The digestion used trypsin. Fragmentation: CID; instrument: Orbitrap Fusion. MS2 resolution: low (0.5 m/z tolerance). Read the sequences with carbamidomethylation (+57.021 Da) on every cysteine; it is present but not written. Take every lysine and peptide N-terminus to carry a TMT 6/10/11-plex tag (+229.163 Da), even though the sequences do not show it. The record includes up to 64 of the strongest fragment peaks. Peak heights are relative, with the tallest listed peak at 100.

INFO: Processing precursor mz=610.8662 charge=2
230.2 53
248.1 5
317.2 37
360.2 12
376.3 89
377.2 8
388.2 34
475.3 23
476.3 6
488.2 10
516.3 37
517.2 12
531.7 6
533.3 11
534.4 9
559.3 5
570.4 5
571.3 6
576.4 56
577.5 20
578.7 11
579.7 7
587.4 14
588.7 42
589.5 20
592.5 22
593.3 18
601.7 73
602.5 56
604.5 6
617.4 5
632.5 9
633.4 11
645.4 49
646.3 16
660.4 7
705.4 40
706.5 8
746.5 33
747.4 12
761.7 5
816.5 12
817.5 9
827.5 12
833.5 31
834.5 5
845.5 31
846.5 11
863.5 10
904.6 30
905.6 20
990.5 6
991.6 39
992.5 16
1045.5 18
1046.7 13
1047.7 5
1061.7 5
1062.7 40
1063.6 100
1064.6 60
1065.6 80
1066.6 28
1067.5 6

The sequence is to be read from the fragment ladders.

The neutral mass of the precursor (m/z 610.8662, 2+) is 1219.718 Da.

For the y series, read from the C-terminus and start from water plus a proton (19.018):
y1 376.3: +357.3 = K(+229.16)
y2 475.3: +99.0 = V
y3 576.4: +101.1 = T
y4 705.4: +129.0 = E
y5 833.5: +128.1 = Q
y6 904.6: +71.1 = A
Between the last y ion and the whole peptide (MH+): 316.1 = S with the terminal +229.16

b-ion ladder, read starting at the N-terminus, from a single proton (1.007):
b1 317.2: +316.2 = S with the terminal +229.16
b2 388.2: +71.0 = A
b3 516.3: +128.1 = Q
b4 645.4: +129.1 = E
b5 746.5: +101.1 = T
b6 845.5: +99.0 = V
The last b ion falls 357.2 short of MH+ minus water, which corresponds to K(+229.16)

The peptide that matches is SAQETVK, with a calculated mass of 1219.718 Da.

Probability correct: 99%
Fragment assignments: 317.2 = b1; 360.2 = a2; 376.3 = y1; 377.2 = y1 isotope; 388.2 = b2; 475.3 = y2; 476.3 = y2 isotope; 488.2 = a3; 516.3 = b3; 517.2 = b3 isotope; 559.3 = y3-17; 576.4 = y3; 577.5 = y3 isotope; 601.7 = precursor-18^2; 617.4 = a4; 645.4 = b4; 646.3 = b4 isotope; 705.4 = y4; 706.5 = y4 isotope; 746.5 = b5; 747.4 = b5 isotope; 816.5 = y5-17; 827.5 = b6-18; 833.5 = y5; 834.5 = y5 isotope; 845.5 = b6; 846.5 = b6 isotope; 904.6 = y6; 905.6 = y6 isotope